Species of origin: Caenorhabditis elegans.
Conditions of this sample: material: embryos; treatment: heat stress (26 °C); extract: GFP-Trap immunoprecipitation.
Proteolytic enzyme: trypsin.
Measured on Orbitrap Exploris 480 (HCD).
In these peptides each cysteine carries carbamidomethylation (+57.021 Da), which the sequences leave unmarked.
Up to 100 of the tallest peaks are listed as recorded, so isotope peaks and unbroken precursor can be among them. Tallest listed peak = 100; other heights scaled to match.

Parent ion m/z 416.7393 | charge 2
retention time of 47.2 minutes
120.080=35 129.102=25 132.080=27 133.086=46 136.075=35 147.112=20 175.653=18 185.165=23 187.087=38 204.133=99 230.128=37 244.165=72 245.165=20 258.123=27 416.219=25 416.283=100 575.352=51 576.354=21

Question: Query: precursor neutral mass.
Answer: 831.464 Da, found by subtracting 1.00728 from the m/z and multiplying the difference by 2.

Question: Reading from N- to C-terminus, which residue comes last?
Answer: K = lysine.

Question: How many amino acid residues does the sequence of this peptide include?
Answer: Peptide length = 7 residues.

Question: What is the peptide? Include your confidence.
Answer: {"AWALFPK": "highly likely, 90%"}

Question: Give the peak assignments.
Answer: 120.080 is immonium F, 129.102 is y1-H2O, 147.112 is y1, 230.128 is a2, 244.165 is y2, 258.123 is b2, 575.352 is y5, 576.354 is y5 isotope

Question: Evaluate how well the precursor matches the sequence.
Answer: Expected m/z 416.7394; deviation -0.3 ppm.

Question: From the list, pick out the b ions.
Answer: b2.

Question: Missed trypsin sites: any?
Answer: No.